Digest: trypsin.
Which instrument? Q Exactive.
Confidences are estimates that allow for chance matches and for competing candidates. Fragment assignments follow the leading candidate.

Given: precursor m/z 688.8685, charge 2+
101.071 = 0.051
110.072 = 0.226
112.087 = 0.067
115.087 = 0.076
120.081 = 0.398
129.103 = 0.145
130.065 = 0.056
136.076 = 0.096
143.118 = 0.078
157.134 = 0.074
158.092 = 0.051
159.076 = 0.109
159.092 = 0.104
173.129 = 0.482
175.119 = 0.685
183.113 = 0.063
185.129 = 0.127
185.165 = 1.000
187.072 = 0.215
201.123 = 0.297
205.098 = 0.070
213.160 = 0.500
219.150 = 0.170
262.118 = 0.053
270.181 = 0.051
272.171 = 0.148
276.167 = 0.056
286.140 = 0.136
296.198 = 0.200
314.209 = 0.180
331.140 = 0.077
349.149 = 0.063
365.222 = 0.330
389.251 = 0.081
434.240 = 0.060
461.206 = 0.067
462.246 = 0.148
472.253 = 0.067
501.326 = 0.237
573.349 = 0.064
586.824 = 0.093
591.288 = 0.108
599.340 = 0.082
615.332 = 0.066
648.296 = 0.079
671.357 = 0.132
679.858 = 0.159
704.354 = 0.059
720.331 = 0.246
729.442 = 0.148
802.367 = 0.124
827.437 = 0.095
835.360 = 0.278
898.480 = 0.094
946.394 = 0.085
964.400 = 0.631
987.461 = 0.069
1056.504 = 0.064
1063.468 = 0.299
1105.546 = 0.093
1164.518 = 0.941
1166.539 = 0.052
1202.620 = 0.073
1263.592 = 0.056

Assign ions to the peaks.
  175.119 y1
  120.081 immonium F
  365.222 y6^2
  501.326 y4
  679.858 p-H2O^2
  729.442 y6
  286.140 DAV internal
  827.437 y7-NH3
  898.480 y8-NH3
  586.824 y11^2
  648.296 b7
  331.140 b4-H2O
  1202.620 b12
  205.098 b2
  112.087 immonium R-NH3
  615.332 y12^2
  349.149 b4
  262.118 b3
  158.092 y1-NH3

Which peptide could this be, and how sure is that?
FGGSLADLDAVRR (high, 99%)
Another precursor seems to contribute: IVTVEDEEWTR (2+, m/z 688.84): b2 213.160, y2 276.167, b3 314.209, y3 462.246, y4 591.288, y5 720.331, y6 835.360, y7 964.400, y8 1063.468, y9 1164.518, y10 1263.592